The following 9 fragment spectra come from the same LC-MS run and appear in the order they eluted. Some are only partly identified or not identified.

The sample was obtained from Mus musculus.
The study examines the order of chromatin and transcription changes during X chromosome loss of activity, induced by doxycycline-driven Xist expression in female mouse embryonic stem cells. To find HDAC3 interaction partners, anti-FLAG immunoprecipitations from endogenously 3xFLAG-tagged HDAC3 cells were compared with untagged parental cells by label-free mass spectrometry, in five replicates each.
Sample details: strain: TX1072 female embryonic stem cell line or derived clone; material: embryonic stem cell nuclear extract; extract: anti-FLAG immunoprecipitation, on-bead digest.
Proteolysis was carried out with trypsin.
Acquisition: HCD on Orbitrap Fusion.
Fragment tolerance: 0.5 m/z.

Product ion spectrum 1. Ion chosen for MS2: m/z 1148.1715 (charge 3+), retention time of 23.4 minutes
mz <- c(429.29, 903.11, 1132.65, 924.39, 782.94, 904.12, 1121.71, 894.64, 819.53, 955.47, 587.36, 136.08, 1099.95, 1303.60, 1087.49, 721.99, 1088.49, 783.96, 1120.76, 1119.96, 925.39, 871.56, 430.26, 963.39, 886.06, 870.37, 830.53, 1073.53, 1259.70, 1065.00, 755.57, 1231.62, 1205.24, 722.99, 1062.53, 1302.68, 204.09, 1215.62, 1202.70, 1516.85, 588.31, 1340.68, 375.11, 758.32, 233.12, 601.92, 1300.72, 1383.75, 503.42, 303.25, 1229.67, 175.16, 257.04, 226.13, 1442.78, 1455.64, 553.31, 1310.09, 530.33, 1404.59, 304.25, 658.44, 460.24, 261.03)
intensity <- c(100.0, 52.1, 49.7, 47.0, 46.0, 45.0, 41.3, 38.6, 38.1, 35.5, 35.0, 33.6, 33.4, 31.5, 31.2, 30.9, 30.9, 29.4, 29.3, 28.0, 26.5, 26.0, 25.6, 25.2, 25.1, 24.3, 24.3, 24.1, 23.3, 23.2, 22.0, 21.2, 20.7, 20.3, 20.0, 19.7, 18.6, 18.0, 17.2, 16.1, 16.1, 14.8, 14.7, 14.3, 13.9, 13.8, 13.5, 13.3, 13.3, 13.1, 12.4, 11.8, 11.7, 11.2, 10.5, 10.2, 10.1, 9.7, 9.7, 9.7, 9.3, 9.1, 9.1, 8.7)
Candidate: ASYSSGYQSHQGQQQPYNQSQYSSYGTPQGK at M+1, 0.85
Formula: C147H209N43O54
Peak assignments:
136.08	imm Y
204.09	y(2)
429.29	y(4)
430.26	y(4) isotope
530.33	y(5)
553.31	b(6)
587.36	y(6)
588.31	y(6) isotope
755.57	b(14)++
819.53	b(15)++
903.11	y(16)++
924.39	y(9)
925.39	y(9) isotope
1087.49	y(10)
1215.62	y(11)
1259.70	b(22)++
1302.68	y(12)

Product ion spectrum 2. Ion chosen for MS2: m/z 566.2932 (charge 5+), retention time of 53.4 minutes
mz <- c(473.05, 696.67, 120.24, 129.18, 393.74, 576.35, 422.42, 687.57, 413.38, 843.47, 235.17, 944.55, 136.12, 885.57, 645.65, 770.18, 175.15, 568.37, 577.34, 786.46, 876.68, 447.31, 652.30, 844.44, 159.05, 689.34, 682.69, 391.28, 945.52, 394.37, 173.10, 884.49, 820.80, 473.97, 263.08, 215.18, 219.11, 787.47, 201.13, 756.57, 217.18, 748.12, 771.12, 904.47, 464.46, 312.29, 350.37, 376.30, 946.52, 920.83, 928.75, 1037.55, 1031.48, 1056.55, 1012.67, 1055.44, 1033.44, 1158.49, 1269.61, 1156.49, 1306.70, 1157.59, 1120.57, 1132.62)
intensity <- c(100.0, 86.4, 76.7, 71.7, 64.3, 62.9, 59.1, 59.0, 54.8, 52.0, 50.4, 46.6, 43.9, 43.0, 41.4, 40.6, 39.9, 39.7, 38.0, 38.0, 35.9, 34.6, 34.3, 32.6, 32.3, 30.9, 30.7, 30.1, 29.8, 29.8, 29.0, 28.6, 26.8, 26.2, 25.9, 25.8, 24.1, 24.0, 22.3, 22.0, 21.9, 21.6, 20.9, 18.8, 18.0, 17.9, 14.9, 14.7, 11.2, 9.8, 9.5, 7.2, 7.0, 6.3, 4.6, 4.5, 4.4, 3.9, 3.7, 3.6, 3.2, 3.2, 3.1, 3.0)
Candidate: KLLEGEETRFSTFSGSITGPLYTHR at M+1, 0.99
Formula: C126H196N34O40
Peak assignments:
120.24	imm F
136.12	imm Y
175.15	y(1)
312.29	y(2)
393.74	y(6)++
413.38	y(3)
422.42	y(7)++
576.35	y(4)
687.57	b(12)-H2O++
689.34	y(5)
696.67	b(12)++
770.18	b(13)++
786.46	y(6)
787.47	y(6) isotope
843.47	y(7)
844.44	y(7) isotope
885.57	b(16)++
944.55	y(8)
945.52	y(8) isotope
1056.55	b(9)

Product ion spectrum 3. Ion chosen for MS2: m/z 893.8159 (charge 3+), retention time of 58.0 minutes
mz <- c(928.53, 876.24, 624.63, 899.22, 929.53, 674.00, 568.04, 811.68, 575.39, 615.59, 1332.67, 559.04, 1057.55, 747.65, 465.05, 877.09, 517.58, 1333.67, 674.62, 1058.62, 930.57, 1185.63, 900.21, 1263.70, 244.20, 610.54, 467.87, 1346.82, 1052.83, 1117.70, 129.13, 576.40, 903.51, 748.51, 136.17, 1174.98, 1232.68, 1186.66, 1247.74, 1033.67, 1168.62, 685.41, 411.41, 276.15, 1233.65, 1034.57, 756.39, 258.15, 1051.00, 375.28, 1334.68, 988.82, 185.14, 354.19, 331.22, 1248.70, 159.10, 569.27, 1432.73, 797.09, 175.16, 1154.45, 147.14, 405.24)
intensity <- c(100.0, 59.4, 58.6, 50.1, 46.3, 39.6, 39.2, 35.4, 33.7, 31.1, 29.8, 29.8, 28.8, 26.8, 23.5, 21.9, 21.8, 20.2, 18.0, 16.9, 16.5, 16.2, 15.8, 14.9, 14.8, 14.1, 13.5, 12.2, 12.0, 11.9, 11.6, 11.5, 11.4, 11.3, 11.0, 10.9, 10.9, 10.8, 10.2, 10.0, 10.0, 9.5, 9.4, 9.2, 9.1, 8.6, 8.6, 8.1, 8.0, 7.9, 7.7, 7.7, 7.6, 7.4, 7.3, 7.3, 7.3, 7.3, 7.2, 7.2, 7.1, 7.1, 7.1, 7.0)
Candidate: KRHIGNDIVTIVFQ[Deamidated]EPGAQPFSPK, 0.55; alternatively KRHIGNDIVTIVFQEPGAQPFSPK at M+1, 0.25; alternatively KRHIGNDIVTIVFQEPGAQ[Deamidated]PFSPK, 0.10
Peak assignments for the leading candidate:
129.13	y(1)-H2O
147.14	y(1)
244.20	y(2)
331.22	y(3)
354.19	b(6)++
405.24	b(3)-NH3
411.41	b(7)++
465.05	y(9)++
467.87	b(8)++
517.58	b(9)++
568.04	b(10)++
575.39	y(5)
576.40	y(5) isotope
624.63	b(11)++
674.00	b(12)++
685.41	y(6)-H2O
747.65	b(13)++
756.39	y(7)-H2O
811.68	b(14)++
876.24	b(15)++
928.53	y(9)
929.53	y(9) isotope
1033.67	b(9)
1057.55	y(10)
1058.62	y(10) isotope
1117.70	b(10)-NH3
1168.62	y(11)-H2O
1174.98	b(21)++
1247.74	b(11)
1248.70	b(11) isotope
1346.82	b(12)
1432.73	y(13)

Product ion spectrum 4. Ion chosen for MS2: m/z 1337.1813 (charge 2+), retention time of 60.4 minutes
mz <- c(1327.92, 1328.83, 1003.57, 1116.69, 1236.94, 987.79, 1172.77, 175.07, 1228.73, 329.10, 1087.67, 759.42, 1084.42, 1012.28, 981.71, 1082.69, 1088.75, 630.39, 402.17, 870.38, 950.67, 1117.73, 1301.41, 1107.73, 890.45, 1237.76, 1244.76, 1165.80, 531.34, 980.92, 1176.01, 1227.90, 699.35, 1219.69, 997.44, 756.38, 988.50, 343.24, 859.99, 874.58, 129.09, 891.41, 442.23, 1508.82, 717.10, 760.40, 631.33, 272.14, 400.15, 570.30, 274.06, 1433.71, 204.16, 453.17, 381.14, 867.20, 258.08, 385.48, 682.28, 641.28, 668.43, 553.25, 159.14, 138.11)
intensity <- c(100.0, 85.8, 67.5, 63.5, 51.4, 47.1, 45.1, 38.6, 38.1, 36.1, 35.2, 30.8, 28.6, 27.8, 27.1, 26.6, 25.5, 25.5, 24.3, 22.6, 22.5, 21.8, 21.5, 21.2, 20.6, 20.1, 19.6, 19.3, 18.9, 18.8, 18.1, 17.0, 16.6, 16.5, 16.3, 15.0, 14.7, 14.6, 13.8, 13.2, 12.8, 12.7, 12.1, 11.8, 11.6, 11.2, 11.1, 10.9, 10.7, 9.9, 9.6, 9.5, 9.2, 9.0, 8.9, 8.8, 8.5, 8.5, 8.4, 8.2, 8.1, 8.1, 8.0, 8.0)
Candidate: AEQLGAEGNVDESQKILMEVEKVR at M+1, 0.90
Formula: C112H190N32O41S
Peak assignments:
175.07	y(1)
274.06	y(2)
329.10	b(3)
402.17	y(3)
442.23	b(4)
531.34	y(4)
553.25	b(6)-NH3
570.30	b(6)
630.39	y(5)
631.33	y(5) isotope
682.28	b(7)-NH3
699.35	b(7)
756.38	b(8)
759.42	y(6)
760.40	y(6) isotope
870.38	b(9)
890.45	y(7)
891.41	y(7) isotope
987.79	y(17)++
1003.57	y(8)
1084.42	b(11)
1087.67	y(19)++
1116.69	y(9)
1117.73	y(9) isotope
1172.77	y(21)++
1236.94	y(22)++
1244.76	y(10)
1301.41	y(23)++
1327.92	parent-H2O++

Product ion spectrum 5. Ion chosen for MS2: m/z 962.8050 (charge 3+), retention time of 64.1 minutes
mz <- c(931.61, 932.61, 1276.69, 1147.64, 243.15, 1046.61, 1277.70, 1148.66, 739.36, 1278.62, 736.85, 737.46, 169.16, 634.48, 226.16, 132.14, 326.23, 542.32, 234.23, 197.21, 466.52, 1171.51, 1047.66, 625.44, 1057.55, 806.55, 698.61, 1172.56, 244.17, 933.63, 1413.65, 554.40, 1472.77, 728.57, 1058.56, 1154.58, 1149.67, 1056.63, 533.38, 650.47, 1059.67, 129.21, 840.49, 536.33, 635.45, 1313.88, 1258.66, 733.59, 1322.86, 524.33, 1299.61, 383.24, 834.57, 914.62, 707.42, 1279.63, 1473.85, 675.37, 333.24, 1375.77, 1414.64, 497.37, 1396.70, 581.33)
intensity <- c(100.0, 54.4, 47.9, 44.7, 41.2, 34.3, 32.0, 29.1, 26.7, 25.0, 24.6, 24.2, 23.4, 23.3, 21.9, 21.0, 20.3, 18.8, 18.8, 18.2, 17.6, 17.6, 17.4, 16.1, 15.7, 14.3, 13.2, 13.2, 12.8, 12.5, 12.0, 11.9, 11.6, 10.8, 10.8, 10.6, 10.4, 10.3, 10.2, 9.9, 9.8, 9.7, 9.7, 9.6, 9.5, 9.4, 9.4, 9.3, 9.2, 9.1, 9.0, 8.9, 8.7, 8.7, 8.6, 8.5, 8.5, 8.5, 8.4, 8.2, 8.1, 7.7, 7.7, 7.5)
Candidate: NQPTLANTSENENPVETDPTVTSLVSK at M+1, 0.85
Formula: C120H197N33O49
Peak assignments:
129.21	y(1)-H2O
226.16	b(2)-NH3
234.23	y(2)
243.15	b(2)
333.24	y(3)
466.52	y(9)++
533.38	y(5)
536.33	b(5)-H2O
554.40	b(5)
625.44	b(6)
634.48	y(6)
635.45	y(6) isotope
650.47	b(12)++
707.42	b(13)++
733.59	y(7)
736.85	y(14)++
739.36	b(7)
834.57	y(8)
840.49	b(8)
931.61	y(9)
932.61	y(9) isotope
1046.61	y(10)
1047.66	y(10) isotope
1056.63	b(10)
1147.64	y(11)
1148.66	y(11) isotope
1258.66	y(12)-H2O
1276.69	y(12)
1277.70	y(12) isotope
1299.61	b(12)
1375.77	y(13)
1396.70	b(13)-NH3
1413.65	b(13)
1414.64	b(13) isotope
1472.77	y(14)
1473.85	y(14) isotope

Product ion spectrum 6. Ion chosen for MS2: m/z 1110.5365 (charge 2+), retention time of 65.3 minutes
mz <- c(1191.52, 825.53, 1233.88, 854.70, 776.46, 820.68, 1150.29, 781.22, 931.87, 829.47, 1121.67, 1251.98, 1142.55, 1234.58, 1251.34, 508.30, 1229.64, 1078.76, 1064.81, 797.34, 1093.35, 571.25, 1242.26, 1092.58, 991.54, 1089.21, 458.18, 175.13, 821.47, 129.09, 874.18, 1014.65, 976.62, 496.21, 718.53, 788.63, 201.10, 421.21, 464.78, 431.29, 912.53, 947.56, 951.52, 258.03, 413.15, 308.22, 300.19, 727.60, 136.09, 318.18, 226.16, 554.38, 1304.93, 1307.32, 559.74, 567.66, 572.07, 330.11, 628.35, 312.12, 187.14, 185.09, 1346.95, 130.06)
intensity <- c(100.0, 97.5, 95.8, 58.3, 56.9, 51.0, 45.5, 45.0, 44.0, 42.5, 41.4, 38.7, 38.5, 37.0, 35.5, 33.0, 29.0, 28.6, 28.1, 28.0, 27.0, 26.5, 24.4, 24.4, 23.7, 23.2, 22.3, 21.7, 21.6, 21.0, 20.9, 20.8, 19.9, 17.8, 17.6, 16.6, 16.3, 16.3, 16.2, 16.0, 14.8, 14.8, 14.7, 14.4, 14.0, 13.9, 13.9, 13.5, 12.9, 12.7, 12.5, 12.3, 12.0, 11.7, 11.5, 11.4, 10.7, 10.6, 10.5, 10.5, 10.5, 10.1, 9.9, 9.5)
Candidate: AEEQLPPLLSPPS[Phospho]PSTPHSR, 0.90; alternatively AEEQLPPLLSPPSPST[Phospho]PHSR, 0.05
Formula: C94H151N26O34P
Peak assignments for the leading candidate:
175.13	y(1)
201.10	b(2)
312.12	b(3)-H2O
330.11	b(3)
458.18	b(4)
496.21	y(4)
554.38	b(5)-NH3
571.25	b(5)
572.07	b(5) isotope
776.46	y(15)-H3PO4++
781.22	y(7)
825.53	y(15)++
947.56	y(9)-H3PO4
991.54	b(9)
1078.76	b(10)
1142.55	y(10)
1229.64	y(11)

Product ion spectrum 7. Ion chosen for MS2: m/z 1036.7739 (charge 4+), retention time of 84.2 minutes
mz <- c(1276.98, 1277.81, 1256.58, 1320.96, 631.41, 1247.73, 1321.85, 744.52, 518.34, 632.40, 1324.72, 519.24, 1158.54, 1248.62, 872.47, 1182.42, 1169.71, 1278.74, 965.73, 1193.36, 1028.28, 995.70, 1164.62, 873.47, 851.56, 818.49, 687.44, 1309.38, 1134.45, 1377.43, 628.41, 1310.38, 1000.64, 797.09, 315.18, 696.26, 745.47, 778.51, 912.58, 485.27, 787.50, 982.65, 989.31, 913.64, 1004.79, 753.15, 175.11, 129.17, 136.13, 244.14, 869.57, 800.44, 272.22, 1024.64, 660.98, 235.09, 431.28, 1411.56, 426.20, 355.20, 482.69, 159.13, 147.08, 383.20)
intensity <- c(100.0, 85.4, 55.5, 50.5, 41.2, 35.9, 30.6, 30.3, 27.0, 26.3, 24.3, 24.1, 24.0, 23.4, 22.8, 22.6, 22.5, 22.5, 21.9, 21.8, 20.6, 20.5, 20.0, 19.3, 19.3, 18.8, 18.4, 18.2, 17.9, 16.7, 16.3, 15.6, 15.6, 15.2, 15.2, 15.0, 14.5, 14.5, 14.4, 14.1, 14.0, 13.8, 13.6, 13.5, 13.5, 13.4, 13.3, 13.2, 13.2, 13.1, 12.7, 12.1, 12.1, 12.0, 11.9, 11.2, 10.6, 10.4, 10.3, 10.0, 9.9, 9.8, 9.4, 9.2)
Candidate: SSSAASGSYGHLSAGALSPAFTFPHPINPVAYQQILSQQR at M+1, 0.55; alternatively SSSAASGSYGHLSAGALSPAFTFPHPIN[Deamidated]PVAYQQILSQQR, 0.15; alternatively SSSAASGSYGHLSAGALSPAFTFPHPINPVAYQ[Deamidated]QILSQQR, 0.05; alternatively SSSAASGSYGHLSAGALSPAFTFPHPINPVAYQQ[Deamidated]ILSQQR, 0.05
Peak assignments for the leading candidate:
136.13	imm Y
147.08	a(2)
175.11	b(2) or y(1)
244.14	b(3)-H2O
315.18	b(4)-H2O
431.28	y(3)
518.34	y(4)
631.41	y(5)
660.98	b(15)++
744.52	y(6)
745.47	y(6) isotope
753.15	b(17)++
851.56	y(22)+++
872.47	y(7)
982.65	y(8)-H2O
1000.64	y(8)
1004.79	b(22)++
1164.62	a(13) or y(32)-H2O+++
1247.73	y(35)+++
1276.98	y(22)++

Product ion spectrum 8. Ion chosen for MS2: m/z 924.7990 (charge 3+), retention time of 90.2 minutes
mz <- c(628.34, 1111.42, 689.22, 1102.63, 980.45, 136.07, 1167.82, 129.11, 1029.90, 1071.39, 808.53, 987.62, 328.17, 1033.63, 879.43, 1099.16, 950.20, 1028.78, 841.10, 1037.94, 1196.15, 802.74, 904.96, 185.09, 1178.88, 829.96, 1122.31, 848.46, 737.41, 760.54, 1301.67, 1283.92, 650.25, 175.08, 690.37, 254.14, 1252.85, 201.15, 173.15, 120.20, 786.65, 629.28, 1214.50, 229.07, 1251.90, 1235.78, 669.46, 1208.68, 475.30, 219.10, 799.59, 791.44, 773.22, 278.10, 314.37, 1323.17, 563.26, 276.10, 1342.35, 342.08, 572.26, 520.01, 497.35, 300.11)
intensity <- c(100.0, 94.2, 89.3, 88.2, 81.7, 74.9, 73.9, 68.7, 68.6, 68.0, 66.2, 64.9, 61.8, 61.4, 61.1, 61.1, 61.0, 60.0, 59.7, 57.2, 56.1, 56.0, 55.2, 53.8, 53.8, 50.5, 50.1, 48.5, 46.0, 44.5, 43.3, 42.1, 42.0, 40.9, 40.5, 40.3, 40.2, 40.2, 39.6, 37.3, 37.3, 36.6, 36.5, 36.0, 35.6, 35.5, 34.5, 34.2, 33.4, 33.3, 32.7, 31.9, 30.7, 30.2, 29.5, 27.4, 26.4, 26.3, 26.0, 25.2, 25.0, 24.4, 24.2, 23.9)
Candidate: GPPGEQGPPGPPGPPGVPGIDGIDGDRGPK at M+1, 0.45; alternatively ALVNFTRSIEYSPQLEDASAKEFR at M+1, 0.05
Peak assignments for the leading candidate:
129.11	y(1)-H2O
572.26	y(5)
689.22	b(16)++
841.10	y(27)+++
1167.82	y(25)++

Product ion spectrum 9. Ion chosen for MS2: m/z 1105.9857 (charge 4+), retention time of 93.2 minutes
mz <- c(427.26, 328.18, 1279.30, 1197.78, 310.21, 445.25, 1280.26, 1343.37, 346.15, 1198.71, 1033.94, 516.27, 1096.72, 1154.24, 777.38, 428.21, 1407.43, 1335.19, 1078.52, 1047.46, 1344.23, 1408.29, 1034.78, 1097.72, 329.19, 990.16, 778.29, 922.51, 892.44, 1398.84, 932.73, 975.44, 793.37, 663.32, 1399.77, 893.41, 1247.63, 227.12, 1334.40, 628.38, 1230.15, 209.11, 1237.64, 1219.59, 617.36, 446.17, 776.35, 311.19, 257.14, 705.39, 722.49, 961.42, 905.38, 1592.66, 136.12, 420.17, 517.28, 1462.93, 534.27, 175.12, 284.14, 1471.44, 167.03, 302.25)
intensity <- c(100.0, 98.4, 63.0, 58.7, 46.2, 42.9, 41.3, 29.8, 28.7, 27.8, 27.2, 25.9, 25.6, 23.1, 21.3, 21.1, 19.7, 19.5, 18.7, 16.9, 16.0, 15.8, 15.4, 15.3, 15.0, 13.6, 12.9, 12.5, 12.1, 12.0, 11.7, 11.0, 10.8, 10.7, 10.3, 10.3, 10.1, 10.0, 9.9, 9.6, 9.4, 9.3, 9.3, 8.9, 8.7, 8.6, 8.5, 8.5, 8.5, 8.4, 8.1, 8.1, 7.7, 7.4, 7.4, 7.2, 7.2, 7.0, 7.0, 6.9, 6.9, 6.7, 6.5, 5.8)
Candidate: [Carbamyl]-TTTVATDYDNIEIQQQYSDVNNRWDVDDWDNENSSAR, 0.85
Formula: C184H270N54O74
Peak assignments:
136.12	imm Y
167.03	y(3)++
175.12	y(1)
420.17	y(4)
516.27	y(5)-H2O
534.27	y(5)
663.32	y(6)
705.39	a(7)
777.38	y(7)
778.29	y(7) isotope
892.44	y(8)
990.16	y(16)++
1078.52	y(9)
1096.72	y(18)++
1154.24	y(19)++
1197.78	y(20)++
1279.30	y(21)++ or b(22)++
1343.37	y(22)++
1407.43	y(23)++ or y(12)
1471.44	y(24)++
1592.66	y(26)++